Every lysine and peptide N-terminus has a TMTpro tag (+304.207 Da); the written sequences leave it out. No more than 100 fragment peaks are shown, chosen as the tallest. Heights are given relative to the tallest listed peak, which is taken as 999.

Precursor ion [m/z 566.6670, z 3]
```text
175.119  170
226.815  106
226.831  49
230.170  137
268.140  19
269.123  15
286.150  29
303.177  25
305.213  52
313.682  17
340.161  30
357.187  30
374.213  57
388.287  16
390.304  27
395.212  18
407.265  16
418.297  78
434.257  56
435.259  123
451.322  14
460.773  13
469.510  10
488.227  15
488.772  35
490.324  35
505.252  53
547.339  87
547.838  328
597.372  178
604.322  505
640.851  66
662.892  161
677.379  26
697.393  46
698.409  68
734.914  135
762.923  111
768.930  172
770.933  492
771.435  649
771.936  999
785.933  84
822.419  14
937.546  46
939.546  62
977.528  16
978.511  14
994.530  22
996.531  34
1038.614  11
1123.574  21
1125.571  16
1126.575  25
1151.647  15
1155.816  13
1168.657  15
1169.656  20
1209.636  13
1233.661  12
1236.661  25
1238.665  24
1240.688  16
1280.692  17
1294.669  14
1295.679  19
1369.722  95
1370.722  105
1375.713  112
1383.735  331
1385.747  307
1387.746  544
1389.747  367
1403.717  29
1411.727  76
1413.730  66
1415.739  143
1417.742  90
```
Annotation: 175.119 is y1 | 286.150 is y2-17 | 303.177 is y2 | 305.213 is tag ion | 357.187 is y3-17 | 374.213 is y3 | 390.304 is a1 | 418.297 is b1 | 488.227 is y4-17 | 490.324 is b3^2 | 505.252 is y4 | 547.339 is b2 | 547.838 is b4^2 | 597.372 is b5^2 | 604.322 is y5 | 640.851 is y8^2 | 662.892 is b6^2 | 677.379 is EKD internal | 698.409 is b7^2 | 1151.647 is y7 | 1280.692 is y8
Candidate: LEKDVMAQR
Confidence: 99%
Other contenders: none close
Calculated mass: 1696.9791 Da
Error: +0.0 ppm
Matched intensity: 25%
Cleavages seen: 8 of 8

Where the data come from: enzyme=trypsin. Mass spectrometer used: Orbitrap Fusion Lumos.